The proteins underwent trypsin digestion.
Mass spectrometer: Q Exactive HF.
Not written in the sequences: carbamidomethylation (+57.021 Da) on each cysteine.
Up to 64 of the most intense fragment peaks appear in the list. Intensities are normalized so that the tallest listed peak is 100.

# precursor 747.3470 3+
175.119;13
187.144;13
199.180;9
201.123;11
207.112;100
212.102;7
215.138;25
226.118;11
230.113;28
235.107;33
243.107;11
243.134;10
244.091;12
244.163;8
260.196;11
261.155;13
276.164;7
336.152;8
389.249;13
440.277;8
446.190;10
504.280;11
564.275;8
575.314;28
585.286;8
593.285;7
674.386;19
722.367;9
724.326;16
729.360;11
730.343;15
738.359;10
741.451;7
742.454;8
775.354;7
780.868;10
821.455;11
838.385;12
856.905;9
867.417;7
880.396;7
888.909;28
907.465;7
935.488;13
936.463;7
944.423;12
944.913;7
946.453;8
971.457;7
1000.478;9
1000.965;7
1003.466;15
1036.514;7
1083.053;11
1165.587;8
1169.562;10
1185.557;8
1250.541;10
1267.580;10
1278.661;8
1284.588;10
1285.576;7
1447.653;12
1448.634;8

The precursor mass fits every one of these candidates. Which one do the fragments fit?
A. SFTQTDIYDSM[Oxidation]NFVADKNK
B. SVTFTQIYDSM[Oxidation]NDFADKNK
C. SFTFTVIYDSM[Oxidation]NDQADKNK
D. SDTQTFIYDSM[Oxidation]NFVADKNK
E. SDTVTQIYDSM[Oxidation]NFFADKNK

SFTQTDIYDSM[Oxidation]NFVADKNK (A). Match counts for b and y ions: 18 for A, 4 for B, 7 for C, 13 for D and 4 for E.

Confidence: 99%
Peaks accounted for: 207.112 is a2 | 212.102 is int TQ-18 | 230.113 is int TQ | 235.107 is b2 | 261.155 is y2 | 336.152 is b3 | 389.249 is y3 | 446.190 is int TQTD | 504.280 is y4 | 575.314 is y5 | 585.286 is y10^2+ | 674.386 is y6 | 724.326 is y12^2+ | 775.354 is b7-18 | 780.868 is y13^2+ | 821.455 is y7 | 838.385 is y14^2+ | 856.905 is y15-64^2+ | 880.396 is y15-17^2+ | 888.909 is y15^2+ | 935.488 is y8 | 944.423 is y16-17^2+ | 971.457 is y17-64^2+ | 1003.466 is y17^2+ | 1169.562 is y10 | 1267.580 is y11-17 | 1284.588 is y11 | 1447.653 is y12